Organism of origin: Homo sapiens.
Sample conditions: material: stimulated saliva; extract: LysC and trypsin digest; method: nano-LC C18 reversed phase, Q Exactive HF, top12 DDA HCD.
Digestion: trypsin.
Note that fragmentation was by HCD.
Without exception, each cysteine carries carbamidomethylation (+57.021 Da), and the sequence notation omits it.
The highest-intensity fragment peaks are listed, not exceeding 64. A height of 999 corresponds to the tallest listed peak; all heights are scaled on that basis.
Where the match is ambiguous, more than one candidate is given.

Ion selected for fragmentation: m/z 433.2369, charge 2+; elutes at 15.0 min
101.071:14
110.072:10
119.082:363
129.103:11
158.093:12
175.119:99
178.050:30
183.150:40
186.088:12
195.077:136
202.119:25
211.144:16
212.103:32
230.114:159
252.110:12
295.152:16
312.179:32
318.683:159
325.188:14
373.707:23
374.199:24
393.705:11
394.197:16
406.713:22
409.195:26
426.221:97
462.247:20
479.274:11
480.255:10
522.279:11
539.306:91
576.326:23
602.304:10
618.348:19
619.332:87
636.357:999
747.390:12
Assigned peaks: y1 +R at 175.119 | y2 +H at 312.179 | y3 +N at 426.221 | y4 +L at 539.306 | y5 +P at 636.357 | y5++ at 318.683 | b2 +TQ at 230.114 | y1-NH3 at 158.093 | y2-NH3 at 295.152 | y3-NH3 at 409.195 | y4-NH3 at 522.279 | y5-NH3 at 619.332 | y6-NH3 at 747.390 | y6-NH3++ at 374.199 | b2-H2O at 212.103 | a2 at 202.119 | internal PL-CO at 183.150 | internal PL at 211.144 | internal NH at 252.110 | internal PLN at 325.188 | internal PLNH at 462.247 | immonium Q at 101.071 | immonium H at 110.072
Candidates, best first: {"TQPLNHR": 0.99}
Monoisotopic mass: 864.4566 Da | Explained intensity: 74% | Backbone bonds with an ion: 5 of 6 | Protein match: Carbonic anhydrase 6 (CA6, P23280) | Protein positions: 266-272